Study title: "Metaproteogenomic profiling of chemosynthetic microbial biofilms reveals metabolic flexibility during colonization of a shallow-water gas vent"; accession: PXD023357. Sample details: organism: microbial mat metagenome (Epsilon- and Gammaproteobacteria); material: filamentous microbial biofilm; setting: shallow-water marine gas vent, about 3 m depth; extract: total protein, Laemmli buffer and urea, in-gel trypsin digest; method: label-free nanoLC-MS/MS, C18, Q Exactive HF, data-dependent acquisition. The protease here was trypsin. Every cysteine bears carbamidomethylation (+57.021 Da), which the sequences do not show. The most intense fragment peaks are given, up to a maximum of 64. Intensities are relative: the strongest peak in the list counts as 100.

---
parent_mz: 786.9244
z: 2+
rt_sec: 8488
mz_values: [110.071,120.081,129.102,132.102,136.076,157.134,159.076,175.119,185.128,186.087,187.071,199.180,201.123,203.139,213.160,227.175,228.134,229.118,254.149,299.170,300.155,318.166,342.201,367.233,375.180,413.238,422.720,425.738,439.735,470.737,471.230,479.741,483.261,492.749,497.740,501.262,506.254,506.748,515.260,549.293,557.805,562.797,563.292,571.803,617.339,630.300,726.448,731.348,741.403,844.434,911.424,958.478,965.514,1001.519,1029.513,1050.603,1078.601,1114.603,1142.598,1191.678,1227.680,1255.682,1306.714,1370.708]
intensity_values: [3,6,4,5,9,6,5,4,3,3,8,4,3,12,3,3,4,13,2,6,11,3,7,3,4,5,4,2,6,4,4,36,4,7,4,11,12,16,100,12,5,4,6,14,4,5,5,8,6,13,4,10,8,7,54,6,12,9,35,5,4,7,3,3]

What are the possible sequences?
AM[Oxidation]RPSATLNAIIDAI [0.99]

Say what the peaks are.
132.102 -> y1, 203.139 -> y2, 318.166 -> y3, 375.180 -> b3, 630.300 -> b6, 731.348 -> b7, 844.434 -> b8, 422.720 -> b8^2, 958.478 -> b9, 479.741 -> b9^2, 1029.513 -> b10, 515.260 -> b10^2, 1142.598 -> b11, 571.803 -> b11^2, 1255.682 -> b12, 1370.708 -> b13, 185.128 -> y2-18, 300.155 -> y3-18, 413.238 -> y4-18, 470.737 -> b9-18^2, 471.230 -> b9-17^2, 965.514 -> b10-64, 506.254 -> b10-18^2, 506.748 -> b10-17^2, 1078.601 -> b11-64, 562.797 -> b11-18^2, 563.292 -> b11-17^2, 1191.678 -> b12-64, 1306.714 -> b13-64, 1001.519 -> a10, 1114.603 -> a11, 1227.680 -> a12, 159.076 -> int SA, 186.087 -> int NA, 187.071 -> int DA, 199.180 -> int II-28, 201.123 -> int ID-28, 227.175 -> int II, 228.134 -> int LN, 229.118 -> int ID, 299.170 -> int LNA, 342.201 -> int IID

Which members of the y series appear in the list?
y1, y2 and y3.

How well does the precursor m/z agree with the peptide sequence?
Calc. m/z 786.9243, error +0.1 ppm.